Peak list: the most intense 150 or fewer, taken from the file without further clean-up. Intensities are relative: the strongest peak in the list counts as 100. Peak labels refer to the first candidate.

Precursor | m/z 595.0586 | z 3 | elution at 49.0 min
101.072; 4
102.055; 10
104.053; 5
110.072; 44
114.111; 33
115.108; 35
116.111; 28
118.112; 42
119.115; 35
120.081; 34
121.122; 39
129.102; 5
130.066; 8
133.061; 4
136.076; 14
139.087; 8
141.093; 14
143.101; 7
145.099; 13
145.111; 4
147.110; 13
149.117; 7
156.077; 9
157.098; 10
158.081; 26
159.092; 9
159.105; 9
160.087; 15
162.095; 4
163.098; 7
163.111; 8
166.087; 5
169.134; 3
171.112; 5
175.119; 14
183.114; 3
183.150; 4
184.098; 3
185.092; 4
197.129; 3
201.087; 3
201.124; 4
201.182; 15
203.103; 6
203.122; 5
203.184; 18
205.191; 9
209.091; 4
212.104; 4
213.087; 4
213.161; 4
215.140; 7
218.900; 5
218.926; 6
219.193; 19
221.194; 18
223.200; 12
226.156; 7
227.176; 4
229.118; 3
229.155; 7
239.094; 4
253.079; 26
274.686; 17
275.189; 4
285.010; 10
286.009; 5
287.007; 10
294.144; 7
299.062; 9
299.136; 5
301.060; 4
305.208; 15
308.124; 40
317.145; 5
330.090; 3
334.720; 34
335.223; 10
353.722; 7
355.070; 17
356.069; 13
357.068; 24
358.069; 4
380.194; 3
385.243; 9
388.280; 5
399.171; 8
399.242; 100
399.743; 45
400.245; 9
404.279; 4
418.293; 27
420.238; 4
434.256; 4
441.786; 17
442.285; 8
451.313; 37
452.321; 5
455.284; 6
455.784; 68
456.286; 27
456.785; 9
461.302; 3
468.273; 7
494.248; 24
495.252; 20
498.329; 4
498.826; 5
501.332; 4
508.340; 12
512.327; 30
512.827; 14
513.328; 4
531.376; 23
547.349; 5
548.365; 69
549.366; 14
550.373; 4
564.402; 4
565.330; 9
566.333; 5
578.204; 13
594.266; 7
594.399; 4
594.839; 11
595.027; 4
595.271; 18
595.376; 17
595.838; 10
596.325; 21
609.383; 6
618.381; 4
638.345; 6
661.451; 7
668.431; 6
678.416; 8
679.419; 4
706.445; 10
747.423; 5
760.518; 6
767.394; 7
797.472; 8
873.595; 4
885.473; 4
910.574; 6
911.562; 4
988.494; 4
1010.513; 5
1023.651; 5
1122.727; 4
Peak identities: {"102.055": "immonium E", "110.072": "immonium H", "114.111": "tag reporter", "115.108": "tag reporter", "116.111": "tag reporter", "118.112": "tag reporter", "119.115": "tag reporter", "121.122": "tag reporter", "226.156": "y_1++", "274.686": "y_2++", "275.189": "y_2++ M+1", "305.208": "whole tag", "334.720": "b_3++", "335.223": "b_3++ M+1", "399.242": "b_4++", "399.743": "b_4++ M+1", "400.245": "b_4++ M+2", "418.293": "b_1", "451.313": "y_1", "452.321": "y_1 M+1", "455.284": "int. EIIV", "455.784": "b_5++", "456.286": "b_5++ M+1", "456.785": "b_5++ M+2", "512.327": "b_6++", "512.827": "b_6++ M+1", "513.328": "b_6++ M+2", "531.376": "b_2", "548.365": "y_2", "549.366": "y_2 M+1", "550.373": "y_2 M+2", "609.383": "b_8-H2O++", "618.381": "y_8-NH3++", "661.451": "y_3", "668.431": "b_3", "760.518": "y_4", "797.472": "b_4", "873.595": "y_5", "910.574": "b_5", "1023.651": "b_6", "1122.727": "b_7"}
Suggested sequence: [+304.2054]-LIHEIIVLPK[+304.2054]
P(correct): 99%
Could also be: none close
Molecular formula: C71[13C]14H147N19[15N]2O19; Intensity explained: 48%; From protein: glycerophosphocholine cholinephosphodiesterase (C7M84_000039, A0A423TXM4); Taxon: Penaeus vannamei; Stretches of unproven order: none

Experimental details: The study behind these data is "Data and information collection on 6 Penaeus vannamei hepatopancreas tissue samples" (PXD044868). The sample analysed here came from Penaeus vannamei. Protease: trypsin. The instrument was Q Exactive HF.